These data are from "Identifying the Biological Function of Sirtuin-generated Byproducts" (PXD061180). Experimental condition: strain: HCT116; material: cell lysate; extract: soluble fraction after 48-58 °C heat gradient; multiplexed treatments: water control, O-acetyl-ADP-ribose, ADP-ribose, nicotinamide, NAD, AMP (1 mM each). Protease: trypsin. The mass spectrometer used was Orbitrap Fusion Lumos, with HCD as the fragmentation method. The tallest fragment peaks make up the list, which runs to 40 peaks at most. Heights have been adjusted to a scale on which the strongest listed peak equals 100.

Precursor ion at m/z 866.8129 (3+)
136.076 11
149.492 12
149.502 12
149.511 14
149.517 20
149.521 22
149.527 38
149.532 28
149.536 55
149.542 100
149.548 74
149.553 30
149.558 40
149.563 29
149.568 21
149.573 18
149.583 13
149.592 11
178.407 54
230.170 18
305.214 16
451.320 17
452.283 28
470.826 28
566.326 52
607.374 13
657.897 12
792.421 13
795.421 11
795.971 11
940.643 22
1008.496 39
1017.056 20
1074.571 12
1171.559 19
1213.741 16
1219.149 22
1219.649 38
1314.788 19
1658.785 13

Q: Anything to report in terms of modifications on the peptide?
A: Yes. Modification entry: a TMTpro tag on the N-terminus, a TMTpro tag on K14 and a TMTpro tag on K15.

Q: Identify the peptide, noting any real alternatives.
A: (tmtpro)-FNPETDYLTGTDGK(tmtpro)K(tmtpro)
Match probability: 99%

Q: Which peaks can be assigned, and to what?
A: imm Y = 136.076; tag ion = 305.214; y1 = 451.320; b1 = 452.283; y3++ = 470.826; b2 = 566.326; y6++ = 607.374; y7++ = 657.897; b4 = 792.421; y9++ = 795.971; y3 = 940.643; b6 = 1008.496; y13++ = 1017.056; b7 = 1171.559; y6 = 1213.741; y7 = 1314.788; b12 = 1658.785

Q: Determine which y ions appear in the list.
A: y1, y3, y6, y7, y9 and y13.

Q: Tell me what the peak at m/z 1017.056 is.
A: The peak at m/z 1017.056 is y13++: the last 13 residues (PETDYLTGTDGKK), charge 2+.